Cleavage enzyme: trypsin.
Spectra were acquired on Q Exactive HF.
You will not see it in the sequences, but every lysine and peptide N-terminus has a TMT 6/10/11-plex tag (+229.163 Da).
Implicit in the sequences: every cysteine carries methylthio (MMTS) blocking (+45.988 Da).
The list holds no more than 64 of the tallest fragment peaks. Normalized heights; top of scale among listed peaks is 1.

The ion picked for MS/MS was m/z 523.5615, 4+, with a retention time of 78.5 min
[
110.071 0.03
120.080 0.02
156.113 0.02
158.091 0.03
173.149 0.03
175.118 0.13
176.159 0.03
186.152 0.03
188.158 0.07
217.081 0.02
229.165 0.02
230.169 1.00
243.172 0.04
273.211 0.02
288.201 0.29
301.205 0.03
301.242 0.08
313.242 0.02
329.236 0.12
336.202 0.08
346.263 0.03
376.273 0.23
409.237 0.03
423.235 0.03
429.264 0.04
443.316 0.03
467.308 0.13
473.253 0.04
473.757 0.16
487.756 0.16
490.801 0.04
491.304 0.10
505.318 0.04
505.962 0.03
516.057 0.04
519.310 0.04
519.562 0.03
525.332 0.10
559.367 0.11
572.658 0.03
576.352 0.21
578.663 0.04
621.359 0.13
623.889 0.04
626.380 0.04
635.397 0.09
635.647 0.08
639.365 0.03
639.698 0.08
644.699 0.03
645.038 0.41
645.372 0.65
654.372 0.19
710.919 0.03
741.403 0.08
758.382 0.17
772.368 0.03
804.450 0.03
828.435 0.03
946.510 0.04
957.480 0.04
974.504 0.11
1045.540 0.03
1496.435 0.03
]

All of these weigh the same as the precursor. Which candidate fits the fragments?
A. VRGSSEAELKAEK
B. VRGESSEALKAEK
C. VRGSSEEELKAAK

Candidate B. How many b and y ions match? 11 for A, 16 for B and 9 for C.

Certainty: 0.99
Fragment annotation: 230.169 [intact tag]; 243.172 [b2^2]; 301.242 [a1]; 329.236 [b1]; 336.202 [b4^2]; 376.273 [y1]; 423.235 [b6^2]; 467.308 [y4^2]; 487.756 [b7^2]; 505.318 [y2]; 505.962 [b10^3]; 519.310 [parent-NH3^4]; 519.562 [parent-NH3^4 iso1]; 525.332 [b3-NH3]; 559.367 [y6^2]; 572.658 [b12^3]; 576.352 [y3]; 623.889 [y7^2]; 654.372 [b4-NH3]; 710.919 [y9^2]; 741.403 [b5-NH3]; 828.435 [b6-NH3]; 946.510 [a7]; 957.480 [b7-NH3]; 974.504 [b7]; 1045.540 [b8]